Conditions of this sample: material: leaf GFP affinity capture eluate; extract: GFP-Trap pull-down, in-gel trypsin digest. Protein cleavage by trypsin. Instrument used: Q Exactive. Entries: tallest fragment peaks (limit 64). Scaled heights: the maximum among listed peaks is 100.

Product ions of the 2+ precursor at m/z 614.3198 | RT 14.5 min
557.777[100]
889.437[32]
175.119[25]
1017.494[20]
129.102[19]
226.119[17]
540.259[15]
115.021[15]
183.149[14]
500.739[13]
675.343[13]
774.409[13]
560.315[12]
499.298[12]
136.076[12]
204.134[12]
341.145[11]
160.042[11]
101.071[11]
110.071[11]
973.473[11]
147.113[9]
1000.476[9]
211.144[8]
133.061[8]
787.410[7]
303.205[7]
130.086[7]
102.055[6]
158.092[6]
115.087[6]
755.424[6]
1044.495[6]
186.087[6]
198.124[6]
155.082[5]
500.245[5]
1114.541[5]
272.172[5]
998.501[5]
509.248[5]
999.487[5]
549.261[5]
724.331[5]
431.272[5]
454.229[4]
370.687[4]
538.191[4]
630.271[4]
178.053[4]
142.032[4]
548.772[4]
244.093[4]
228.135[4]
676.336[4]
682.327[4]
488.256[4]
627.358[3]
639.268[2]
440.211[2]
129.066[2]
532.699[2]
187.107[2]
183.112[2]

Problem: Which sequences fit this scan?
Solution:
  LPQDVDEQKR, probability 0.99

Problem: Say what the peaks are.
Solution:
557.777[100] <y9 2+>
889.437[32] <y7>
175.119[25] <y1>
1017.494[20] <y8>
129.102[19] <unknown>
226.119[17] <internal PQ>
540.259[15] <unknown>
115.021[15] <unknown>
183.149[14] <a2>
500.739[13] <y8-NH3 2+>
675.343[13] <y5>
774.409[13] <y6>
560.315[12] <y4>
499.298[12] <unknown>
136.076[12] <unknown>
204.134[12] <unknown>
341.145[11] <internal PQD>
160.042[11] <unknown>
101.071[11] <Q immonium>
110.071[11] <unknown>
973.473[11] <unknown>
147.113[9] <unknown>
1000.476[9] <y8-NH3>
211.144[8] <b2>
133.061[8] <unknown>
787.410[7] <unknown>
303.205[7] <unknown>
130.086[7] <unknown>
102.055[6] <E immonium>
158.092[6] <y1-NH3>
115.087[6] <unknown>
755.424[6] <unknown>
1044.495[6] <unknown>
186.087[6] <unknown>
198.124[6] <internal PQ-CO>
155.082[5] <unknown>
500.245[5] <y8-H2O 2+>
1114.541[5] <y9>
272.172[5] <unknown>
998.501[5] <unknown>
509.248[5] <y8 2+>
999.487[5] <y8-H2O>
549.261[5] <y9-NH3 2+>
724.331[5] <unknown>
431.272[5] <y3>
454.229[4] <b4>
370.687[4] <unknown>
538.191[4] <unknown>
630.271[4] <unknown>
178.053[4] <unknown>
142.032[4] <unknown>
548.772[4] <y9-H2O 2+>
244.093[4] <internal QD>
228.135[4] <unknown>
676.336[4] <unknown>
682.327[4] <unknown>
488.256[4] <unknown>
627.358[3] <unknown>
639.268[2] <unknown>
440.211[2] <internal PQDV>
129.066[2] <unknown>
532.699[2] <unknown>
187.107[2] <unknown>
183.112[2] <unknown>

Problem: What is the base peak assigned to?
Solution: Assignment for m/z 557.777: y9 2+, i.e. the last 9 residues (PQDVDEQKR), charge 2+.